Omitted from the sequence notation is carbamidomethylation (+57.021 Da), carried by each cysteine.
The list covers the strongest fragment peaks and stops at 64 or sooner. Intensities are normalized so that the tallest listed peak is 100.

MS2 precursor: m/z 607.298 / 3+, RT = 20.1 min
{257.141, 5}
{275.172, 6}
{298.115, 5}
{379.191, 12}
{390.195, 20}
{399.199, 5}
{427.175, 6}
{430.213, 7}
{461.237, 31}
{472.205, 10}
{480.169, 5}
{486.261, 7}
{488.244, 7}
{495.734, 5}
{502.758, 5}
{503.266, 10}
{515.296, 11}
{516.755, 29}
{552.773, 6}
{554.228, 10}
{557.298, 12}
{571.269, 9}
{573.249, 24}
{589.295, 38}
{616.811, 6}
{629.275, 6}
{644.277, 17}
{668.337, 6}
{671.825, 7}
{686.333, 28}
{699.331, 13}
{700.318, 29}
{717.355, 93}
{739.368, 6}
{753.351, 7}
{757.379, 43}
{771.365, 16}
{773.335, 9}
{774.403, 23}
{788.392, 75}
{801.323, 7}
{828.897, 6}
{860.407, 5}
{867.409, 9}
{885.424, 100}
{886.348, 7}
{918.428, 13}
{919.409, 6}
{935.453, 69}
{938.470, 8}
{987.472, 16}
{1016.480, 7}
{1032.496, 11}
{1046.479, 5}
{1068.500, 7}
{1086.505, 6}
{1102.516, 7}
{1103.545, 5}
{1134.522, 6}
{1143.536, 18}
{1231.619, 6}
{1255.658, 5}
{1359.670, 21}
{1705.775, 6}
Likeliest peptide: IKEDAEAQFAQQADQK - firm
Intensity explained: 70% | Bonds covered: 11 of 15 | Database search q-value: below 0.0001
Fragment annotation:
275.17  y2
379.19  b7(2+)
390.20  y3
399.20  internal AQQA
461.24  y4
486.26  b4
516.76  b9(2+)
557.30  b5
589.30  y5
668.34  b6-H2O
671.83  b12-NH3(2+)
686.33  b6
699.33  y6-H2O
700.32  y6-NH3
717.36  y6
739.37  b7-H2O
757.38  b7
771.37  y7-NH3
788.39  y7
867.41  b8-H2O
885.42  b8
918.43  y8-NH3
935.45  y8
1032.50  b9
1046.48  y9-NH3
1086.51  b10-NH3
1103.55  b10
1231.62  b11
1359.67  b12

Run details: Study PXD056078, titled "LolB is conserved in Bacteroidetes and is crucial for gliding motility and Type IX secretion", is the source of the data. The sample under study is from Flavobacterium johnsoniae. Enzyme: trypsin. The instrument was timsTOF Pro.